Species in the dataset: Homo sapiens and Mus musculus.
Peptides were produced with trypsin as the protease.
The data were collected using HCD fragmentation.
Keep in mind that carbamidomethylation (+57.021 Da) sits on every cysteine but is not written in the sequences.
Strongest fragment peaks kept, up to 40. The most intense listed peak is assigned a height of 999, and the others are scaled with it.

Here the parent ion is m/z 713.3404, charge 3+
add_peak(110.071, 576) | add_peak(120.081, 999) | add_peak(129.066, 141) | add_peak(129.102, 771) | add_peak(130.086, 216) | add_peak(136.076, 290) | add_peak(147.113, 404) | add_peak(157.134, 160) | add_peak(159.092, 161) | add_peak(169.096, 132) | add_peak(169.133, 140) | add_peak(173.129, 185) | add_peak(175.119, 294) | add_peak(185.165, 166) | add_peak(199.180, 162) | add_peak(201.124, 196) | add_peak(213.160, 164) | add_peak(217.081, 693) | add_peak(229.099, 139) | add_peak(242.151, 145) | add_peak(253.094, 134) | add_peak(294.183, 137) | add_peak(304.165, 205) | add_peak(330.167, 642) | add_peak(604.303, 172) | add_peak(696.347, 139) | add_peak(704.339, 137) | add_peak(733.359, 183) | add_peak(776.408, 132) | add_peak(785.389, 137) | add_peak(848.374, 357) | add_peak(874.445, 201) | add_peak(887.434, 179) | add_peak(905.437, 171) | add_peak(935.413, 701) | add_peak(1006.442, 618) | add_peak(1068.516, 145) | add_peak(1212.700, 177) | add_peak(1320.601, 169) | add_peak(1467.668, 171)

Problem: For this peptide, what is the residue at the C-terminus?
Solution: Arginine (R)

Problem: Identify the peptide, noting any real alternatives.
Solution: SEIIPMFSNLASDEQDSVR (prob. 99%)

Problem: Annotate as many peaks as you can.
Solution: {"y1+": 175.119, "y5+": 604.303, "y6+": 733.359, "y7+": 848.374, "y8+": 935.413, "y9+": 1006.442, "y12+": 1320.601, "y13+": 1467.668, "b2+": 217.081, "b3+": 330.167, "b8+": 905.437, "b8-H2O+": 887.434, "internal PM": 229.099, "imm F": 120.081}

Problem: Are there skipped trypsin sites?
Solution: Zero missed sites.

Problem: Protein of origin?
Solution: Serine/threonine-protein phosphatase 2A 65 kDa regulatory subunit A alpha isoform (PPP2R1A, P30153, Homo sapiens), residues 203 to 221 (not unique: other genes encoding it, 1).

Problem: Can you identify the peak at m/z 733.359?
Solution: m/z: 733.359 | Ion: y6+ | Description: the last 6 residues (EQDSVR), charge 1+